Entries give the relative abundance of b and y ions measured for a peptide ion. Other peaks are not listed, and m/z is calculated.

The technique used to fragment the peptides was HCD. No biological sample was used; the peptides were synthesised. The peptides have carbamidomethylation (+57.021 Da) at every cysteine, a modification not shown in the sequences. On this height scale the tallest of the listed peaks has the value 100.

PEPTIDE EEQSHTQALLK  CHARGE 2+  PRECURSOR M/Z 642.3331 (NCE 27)
pic 147.113 intensité 89 "y1"
pic 259.092 intensité 24 "b2"
pic 260.197 intensité 91 "y2"
pic 373.281 intensité 24 "y3"
pic 387.151 intensité 10 "b3"
pic 405.745 intensité 25 "y7 2+"
pic 444.318 intensité 28 "y4"
pic 449.261 intensité 8 "y8 2+"
pic 456.196 intensité 24 "b8 2+"
pic 512.738 intensité 22 "b9 2+"
pic 513.291 intensité 61 "y9 2+"
pic 572.377 intensité 19 "y5"
pic 577.812 intensité 36 "y10 2+"
pic 611.242 intensité 8 "b5"
pic 673.424 intensité 73 "y6"
pic 712.290 intensité 12 "b6"
pic 810.483 intensité 62 "y7"
pic 840.348 intensité 7 "b7"
pic 897.515 intensité 100 "y8"
pic 911.385 intensité 62 "b8"
pic 1024.469 intensité 92 "b9"
pic 1137.553 intensité 50 "b10"

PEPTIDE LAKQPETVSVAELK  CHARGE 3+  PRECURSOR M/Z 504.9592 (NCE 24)
pic 147.113 intensité 4 "y1"
pic 185.128 intensité 14 "b2"
pic 260.197 intensité 11 "y2"
pic 280.176 intensité 1 "y5 2+"
pic 313.223 intensité 1 "b3"
pic 323.692 intensité 4 "y6 2+"
pic 334.192 intensité 19 "b6 2+"
pic 373.226 intensité 5 "y7 2+"
pic 384.716 intensité 17 "b7 2+"
pic 389.239 intensité 3 "y3"
pic 423.750 intensité 3 "y8 2+"
pic 434.250 intensité 8 "b8 2+"
pic 441.282 intensité 8 "b4"
pic 460.277 intensité 22 "y4"
pic 477.766 intensité 4 "b9 2+"
pic 527.301 intensité 1 "b10 2+"
pic 536.798 intensité 5 "y10 2+"
pic 559.345 intensité 20 "y5"
pic 627.340 intensité 1 "b12 2+"
pic 646.377 intensité 100 "y6"
pic 664.875 intensité 63 "y12 2+"
pic 667.377 intensité 10 "b6"
pic 700.393 intensité 33 "y13 2+"
pic 745.445 intensité 23 "y7"
pic 768.425 intensité 17 "b7"
pic 846.493 intensité 29 "y8"
pic 867.493 intensité 5 "b8"
pic 954.525 intensité 1 "b9"
pic 1072.589 intensité 11 "y10"

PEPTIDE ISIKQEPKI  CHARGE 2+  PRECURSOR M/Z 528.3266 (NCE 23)
pic 201.123 intensité 21 "b2"
pic 260.197 intensité 5 "y2"
pic 357.250 intensité 66 "y3"
pic 371.727 intensité 4 "y6 2+"
pic 398.732 intensité 3 "b7 2+"
pic 428.269 intensité 26 "y7 2+"
pic 442.302 intensité 5 "b4"
pic 462.779 intensité 69 "b8 2+"
pic 471.785 intensité 100 "y8 2+"
pic 486.292 intensité 5 "y4"
pic 570.361 intensité 6 "b5"
pic 614.351 intensité 15 "y5"
pic 699.404 intensité 72 "b6"
pic 742.446 intensité 23 "y6"
pic 796.456 intensité 7 "b7"
pic 855.530 intensité 21 "y7"
pic 942.562 intensité 16 "y8"

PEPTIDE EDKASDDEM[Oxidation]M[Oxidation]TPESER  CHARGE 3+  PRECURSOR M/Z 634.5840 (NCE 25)
pic 175.119 intensité 3 "y1"
pic 245.077 intensité 2 "b2"
pic 304.162 intensité 3 "y2"
pic 309.148 intensité 24 "y5 2+"
pic 359.672 intensité 4 "y6 2+"
pic 373.172 intensité 1 "b3"
pic 391.194 intensité 8 "y3"
pic 433.190 intensité 5 "y7 2+"
pic 444.209 intensité 3 "b4"
pic 506.707 intensité 13 "y8 2+"
pic 519.190 intensité 11 "b9 2+"
pic 520.236 intensité 3 "y4"
pic 531.241 intensité 3 "b5"
pic 571.229 intensité 2 "y9 2+"
pic 592.708 intensité 10 "b10 2+"
pic 617.289 intensité 100 "y5"
pic 643.232 intensité 14 "b11 2+"
pic 646.268 intensité 6 "b6"
pic 718.337 intensité 23 "y6"
pic 729.772 intensité 2 "y12 2+"
pic 756.279 intensité 3 "b13 2+"
pic 761.295 intensité 8 "b7"
pic 829.338 intensité 3 "y14 2+"
pic 865.372 intensité 15 "y7"
pic 890.337 intensité 9 "b8"
pic 1012.407 intensité 2 "y8"
pic 1037.373 intensité 6 "b9"
pic 1184.408 intensité 2 "b10"
pic 1285.456 intensité 5 "b11"

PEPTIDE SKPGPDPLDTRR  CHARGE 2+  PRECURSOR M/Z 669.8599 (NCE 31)
pic 175.119 intensité 27 "y1"
pic 216.134 intensité 4 "b2"
pic 379.219 intensité 20 "y6 2+"
pic 432.268 intensité 17 "y3"
pic 436.733 intensité 2 "y7 2+"
pic 485.259 intensité 3 "y8 2+"
pic 513.770 intensité 2 "y9 2+"
pic 547.295 intensité 2 "y4"
pic 562.296 intensité 100 "y10 2+"
pic 582.288 intensité 46 "b6"
pic 757.432 intensité 56 "y6"
pic 907.452 intensité 11 "b9"
pic 1123.585 intensité 4 "y10"
pic 1164.601 intensité 6 "b11"

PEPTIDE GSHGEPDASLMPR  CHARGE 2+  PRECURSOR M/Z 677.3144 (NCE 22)
pic 272.172 intensité 10 "y2"
pic 282.120 intensité 26 "b3"
pic 339.141 intensité 11 "b4"
pic 468.184 intensité 79 "b5"
pic 516.296 intensité 2 "y4"
pic 603.328 intensité 4 "y5"
pic 605.288 intensité 81 "y11 2+"
pic 648.804 intensité 3 "y12 2+"
pic 674.365 intensité 18 "y6"
pic 680.263 intensité 10 "b7"
pic 886.445 intensité 100 "y8"
pic 1015.488 intensité 11 "y9"
pic 1072.509 intensité 41 "y10"

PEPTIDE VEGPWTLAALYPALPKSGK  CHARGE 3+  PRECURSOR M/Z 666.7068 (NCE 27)
pic 147.113 intensité 4 "y1"
pic 229.118 intensité 38 "b2"
pic 286.140 intensité 6 "b3"
pic 291.166 intensité 2 "y3"
pic 383.193 intensité 2 "b4"
pic 399.248 intensité 71 "y8 2+"
pic 480.779 intensité 20 "y9 2+"
pic 516.314 intensité 34 "y5"
pic 572.840 intensité 6 "y11 2+"
pic 608.358 intensité 11 "y12 2+"
pic 629.398 intensité 6 "y6"
pic 664.900 intensité 10 "y13 2+"
pic 700.435 intensité 8 "y7"
pic 715.424 intensité 11 "y14 2+"
pic 783.404 intensité 6 "b7"
pic 797.488 intensité 100 "y8"
pic 854.441 intensité 7 "b8"
pic 856.990 intensité 10 "y16 2+"
pic 885.501 intensité 57 "y17 2+"
pic 925.478 intensité 21 "b9"
pic 950.022 intensité 12 "y18 2+"
pic 960.551 intensité 23 "y9"
pic 1038.562 intensité 18 "b10"
pic 1073.635 intensité 7 "y10"
pic 1144.672 intensité 5 "y11"
pic 1201.625 intensité 4 "b11"
pic 1215.710 intensité 5 "y12"

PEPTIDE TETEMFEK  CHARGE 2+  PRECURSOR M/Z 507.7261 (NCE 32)
pic 147.113 intensité 37 "y1"
pic 231.098 intensité 68 "b2"
pic 276.155 intensité 25 "y2"
pic 423.224 intensité 44 "y3"
pic 554.264 intensité 35 "y4"
pic 683.307 intensité 20 "y5"
pic 784.355 intensité 100 "y6"

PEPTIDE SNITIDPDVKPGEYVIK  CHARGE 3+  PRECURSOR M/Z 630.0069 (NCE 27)
pic 147.113 intensité 14 "y1"
pic 202.082 intensité 63 "b2"
pic 260.197 intensité 5 "y2"
pic 315.166 intensité 10 "b3"
pic 416.214 intensité 5 "b4"
pic 467.274 intensité 3 "y8 2+"
pic 516.808 intensité 6 "y9 2+"
pic 622.848 intensité 68 "y11 2+"
pic 680.361 intensité 32 "y12 2+"
pic 708.393 intensité 4 "y6"
pic 736.903 intensité 34 "y13 2+"
pic 787.427 intensité 100 "y14 2+"
pic 805.445 intensité 25 "y7"
pic 814.912 intensité 2 "b15 2+"
pic 843.969 intensité 28 "y15 2+"
pic 933.540 intensité 5 "y8"
pic 1032.609 intensité 4 "y9"
pic 1244.688 intensité 4 "y11"
pic 1359.715 intensité 4 "y12"

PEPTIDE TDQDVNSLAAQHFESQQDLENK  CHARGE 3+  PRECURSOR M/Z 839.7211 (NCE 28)
pic 147.113 intensité 17 "y1"
pic 217.082 intensité 9 "b2"
pic 261.156 intensité 45 "y2"
pic 390.198 intensité 20 "y3"
pic 503.282 intensité 27 "y4"
pic 559.236 intensité 17 "b5"
pic 618.309 intensité 23 "y5"
pic 687.818 intensité 41 "y11 2+"
pic 746.368 intensité 14 "y6"
pic 751.847 intensité 16 "y12 2+"
pic 787.366 intensité 57 "y13 2+"
pic 822.884 intensité 100 "y14 2+"
pic 879.426 intensité 56 "y15 2+"
pic 922.942 intensité 63 "y16 2+"
pic 961.458 intensité 32 "y8"
pic 979.964 intensité 88 "y17 2+"
pic 1090.501 intensité 24 "y9"
pic 1129.004 intensité 16 "b20 2+"
pic 1237.570 intensité 24 "y10"
pic 1374.628 intensité 18 "y11"